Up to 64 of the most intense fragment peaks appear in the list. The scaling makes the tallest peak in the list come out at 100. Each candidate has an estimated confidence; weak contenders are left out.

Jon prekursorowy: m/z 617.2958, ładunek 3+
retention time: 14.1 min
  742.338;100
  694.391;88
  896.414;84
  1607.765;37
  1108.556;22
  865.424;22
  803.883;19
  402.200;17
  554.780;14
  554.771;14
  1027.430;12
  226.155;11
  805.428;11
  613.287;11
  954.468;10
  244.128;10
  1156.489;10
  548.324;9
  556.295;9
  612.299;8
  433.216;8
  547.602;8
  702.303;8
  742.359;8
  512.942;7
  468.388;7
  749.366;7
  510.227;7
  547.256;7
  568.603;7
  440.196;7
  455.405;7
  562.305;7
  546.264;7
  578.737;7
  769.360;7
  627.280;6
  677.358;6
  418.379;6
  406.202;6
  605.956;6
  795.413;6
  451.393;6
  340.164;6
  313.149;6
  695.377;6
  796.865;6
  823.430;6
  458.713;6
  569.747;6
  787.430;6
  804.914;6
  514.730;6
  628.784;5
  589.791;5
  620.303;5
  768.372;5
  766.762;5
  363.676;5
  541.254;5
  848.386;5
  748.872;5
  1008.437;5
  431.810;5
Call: KGSEPGGEPGMEPKPQPQ
Probability: 90%
Monoisotopic mass: 1848.8676 Da
Error: -1.1 ppm
Share of listed intensity explained: 58%
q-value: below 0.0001
Source protein: ATP-dependent zinc metalloprotease FtsH (ftsH, Q57BI9)
Protein positions: 627-644
Precursor neutral mass: 1848.866 Da
Labelled peaks:
  742.338;100 b8
  694.391;88 y6
  896.414;84 b10
  1607.765;37 unassigned
  1108.556;22 y10
  865.424;22 unassigned
  803.883;19 b16 2+
  402.200;17 b4
  554.780;14 y10 2+
  554.771;14 unassigned
  1027.430;12 unassigned
  226.155;11 int PK
  805.428;11 y7-H2O
  613.287;11 b7
  954.468;10 y8
  244.128;10 y2
  1156.489;10 b12
  548.324;9 int PKPQP
  556.295;9 unassigned
  612.299;8 unassigned
  433.216;8 unassigned
  547.602;8 unassigned
  702.303;8 unassigned
  742.359;8 unassigned
  512.942;7 unassigned
  468.388;7 unassigned
  749.366;7 unassigned
  510.227;7 unassigned
  547.256;7 unassigned
  568.603;7 unassigned
  440.196;7 b10-NH3 2+
  455.405;7 unassigned
  562.305;7 unassigned
  546.264;7 y10-NH3 2+
  578.737;7 unassigned
  769.360;7 unassigned
  627.280;6 b13 2+
  677.358;6 y6-NH3
  418.379;6 unassigned
  406.202;6 unassigned
  605.956;6 unassigned
  795.413;6 unassigned
  451.393;6 unassigned
  340.164;6 unassigned
  313.149;6 unassigned
  695.377;6 unassigned
  796.865;6 unassigned
  823.430;6 y7
  458.713;6 unassigned
  569.747;6 b12-H2O 2+
  787.430;6 unassigned
  804.914;6 unassigned
  514.730;6 unassigned
  628.784;5 unassigned
  589.791;5 unassigned
  620.303;5 unassigned
  768.372;5 unassigned
  766.762;5 unassigned
  363.676;5 unassigned
  541.254;5 unassigned
  848.386;5 unassigned
  748.872;5 unassigned
  1008.437;5 unassigned
  431.810;5 unassigned

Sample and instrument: The sample comes from Brucella abortus. Experimental condition: material: cell lysate; extract: Strep-tag affinity pull-down of MpcA (MagStrep XT beads). Enzyme: trypsin. Mass spectrometer: timsTOF Pro.